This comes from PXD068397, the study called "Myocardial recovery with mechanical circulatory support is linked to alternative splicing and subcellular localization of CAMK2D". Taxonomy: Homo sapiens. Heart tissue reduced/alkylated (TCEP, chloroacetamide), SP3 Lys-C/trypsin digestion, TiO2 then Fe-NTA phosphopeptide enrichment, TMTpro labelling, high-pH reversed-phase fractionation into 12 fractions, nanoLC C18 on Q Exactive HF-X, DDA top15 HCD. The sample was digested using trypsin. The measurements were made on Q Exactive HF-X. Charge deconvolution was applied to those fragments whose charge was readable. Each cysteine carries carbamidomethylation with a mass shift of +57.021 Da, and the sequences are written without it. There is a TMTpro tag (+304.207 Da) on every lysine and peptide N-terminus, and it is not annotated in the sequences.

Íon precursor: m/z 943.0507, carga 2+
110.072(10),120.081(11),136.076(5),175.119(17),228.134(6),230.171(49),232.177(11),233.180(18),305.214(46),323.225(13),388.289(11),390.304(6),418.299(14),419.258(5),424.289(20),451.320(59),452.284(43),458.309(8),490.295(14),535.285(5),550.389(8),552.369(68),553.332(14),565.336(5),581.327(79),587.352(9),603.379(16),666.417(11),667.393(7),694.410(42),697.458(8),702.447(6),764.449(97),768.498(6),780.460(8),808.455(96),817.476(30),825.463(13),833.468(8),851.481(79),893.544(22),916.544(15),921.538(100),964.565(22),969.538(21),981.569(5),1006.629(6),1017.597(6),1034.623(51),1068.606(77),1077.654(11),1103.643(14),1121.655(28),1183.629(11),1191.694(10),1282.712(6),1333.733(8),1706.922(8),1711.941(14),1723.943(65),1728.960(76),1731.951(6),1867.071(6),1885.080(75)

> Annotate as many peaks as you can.
* 921.54 = b5
* 764.45 = y4
* 808.46 = b4
* 851.48 = y5
* 581.33 = b2
* 552.37 = y2
* 451.32 = y1
* 1034.62 = b6
* 305.21 = cleaved tag
* 452.28 = b1
* 694.41 = b3
* 1121.66 = b7
* 893.54 = a5
* 964.57 = y6
* 424.29 = a1
* 1103.64 = b7-H2O
* 553.33 = a2
* 120.08 = Imm-F
* 1077.65 = y7
* 666.42 = a3
* 1191.69 = y8
* 1333.73 = b9
* 833.47 = y5-H2O
* 780.46 = a4
* 667.39 = y3
* 1017.60 = b6-NH3
* 1006.63 = a6
* 228.13 = int. IN

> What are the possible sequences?
  FEINLISPDTK (prob. 99%)

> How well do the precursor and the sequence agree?
From the calculated m/z, 943.0500, an error of +0.8 ppm follows.

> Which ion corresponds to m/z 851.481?
Ion y5 is the peak at m/z 851.481: the last 5 residues (SPDTK), charge 1+.

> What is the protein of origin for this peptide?
TBC1 domain family member 4 (TBC1D4, O60343), residues 364 to 374.

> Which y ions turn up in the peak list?
y1, y2, y3, y4, y5, y6, y7 and y8.